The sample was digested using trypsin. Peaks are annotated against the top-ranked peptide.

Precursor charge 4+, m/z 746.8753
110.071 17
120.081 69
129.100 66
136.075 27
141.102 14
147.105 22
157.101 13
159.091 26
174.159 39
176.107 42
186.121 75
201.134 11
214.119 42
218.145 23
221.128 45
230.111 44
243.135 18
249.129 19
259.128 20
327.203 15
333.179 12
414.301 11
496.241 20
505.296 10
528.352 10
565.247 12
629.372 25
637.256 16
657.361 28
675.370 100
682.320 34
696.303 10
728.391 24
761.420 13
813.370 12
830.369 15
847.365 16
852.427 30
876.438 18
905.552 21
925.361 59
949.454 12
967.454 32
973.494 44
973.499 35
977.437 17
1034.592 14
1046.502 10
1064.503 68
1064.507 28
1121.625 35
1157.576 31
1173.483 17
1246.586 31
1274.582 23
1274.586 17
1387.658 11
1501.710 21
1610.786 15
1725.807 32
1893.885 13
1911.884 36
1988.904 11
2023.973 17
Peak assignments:
m/z 761.420: y9
m/z 876.438: y10
m/z 973.494: y11
m/z 1157.576: y13
m/z 243.135: b2
m/z 1274.582: b11
m/z 1387.658: b12
m/z 1501.710: b13
m/z 1046.502: b19-NH3^2+
m/z 1246.586: a11
m/z 110.071: Imm-H
m/z 120.081: Imm-F
m/z 136.075: Imm-Y
Putative IDs:
* IEADFIGHNNYINVVQPSPDGSLAASAGK	strong, 90%
PTMs: none
Molecular formula: C131H202N36O44
Explained intensity: 19%
Measured neutral mass: 2983.472 Da